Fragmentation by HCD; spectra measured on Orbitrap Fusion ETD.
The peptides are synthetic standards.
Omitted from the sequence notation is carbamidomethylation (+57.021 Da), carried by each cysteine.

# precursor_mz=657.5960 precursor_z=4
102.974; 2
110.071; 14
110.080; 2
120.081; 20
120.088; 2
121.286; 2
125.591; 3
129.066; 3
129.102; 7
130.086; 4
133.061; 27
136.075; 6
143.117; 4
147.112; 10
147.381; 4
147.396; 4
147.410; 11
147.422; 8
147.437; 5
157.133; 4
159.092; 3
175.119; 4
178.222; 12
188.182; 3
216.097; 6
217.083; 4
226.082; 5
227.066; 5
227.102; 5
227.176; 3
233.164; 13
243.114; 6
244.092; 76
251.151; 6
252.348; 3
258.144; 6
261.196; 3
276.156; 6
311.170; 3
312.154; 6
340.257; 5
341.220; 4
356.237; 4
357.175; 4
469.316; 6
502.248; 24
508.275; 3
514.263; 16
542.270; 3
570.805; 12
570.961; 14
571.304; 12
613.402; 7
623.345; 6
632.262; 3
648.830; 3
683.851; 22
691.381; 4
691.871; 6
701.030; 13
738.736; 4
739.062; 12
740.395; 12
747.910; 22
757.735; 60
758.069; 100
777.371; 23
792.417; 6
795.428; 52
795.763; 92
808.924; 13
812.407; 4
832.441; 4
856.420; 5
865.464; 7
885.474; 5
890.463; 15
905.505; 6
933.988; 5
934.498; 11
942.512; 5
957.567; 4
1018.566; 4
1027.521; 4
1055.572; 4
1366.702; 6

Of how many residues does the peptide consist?
Residues: 22.

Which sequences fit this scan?
1) DQLGLSFHLHLPELHIFQPEEK - 99%

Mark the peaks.
147.112 is y(1)+; 276.156 is y(2)+; 502.248 is y(4)+; 777.371 is y(6)+; 890.463 is y(7)+; 1027.521 is y(8)+; 514.263 is y(8)++; 570.805 is y(9)++; 1366.702 is y(11)+; 683.851 is y(11)++; 740.395 is y(12)++; 808.924 is y(13)++; 865.464 is y(14)++; 933.988 is y(15)++; 701.030 is y(17)+++; 738.736 is y(18)+++; 757.735 is y(19)+++; 795.428 is y(20)+++; 244.092 is b(2)+; 357.175 is b(3)+; 129.102 is y(1)-H2O+; 130.086 is y(1)-NH3+; 258.144 is y(2)-H2O+; 243.114 is y(4)-NH3++; 226.082 is b(2)-H2O+; 227.066 is b(2)-NH3+; 792.417 is b(14)-NH3++; 216.097 is a(2)+; 227.102 is internal-PE; 251.151 is internal-HL; 110.071 is H immonium; 120.081 is F immonium; 571.304 is y(9)++ isotope; 758.069 is y(19)+++ isotope; 795.763 is y(20)+++ isotope

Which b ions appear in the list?
b2 and b3.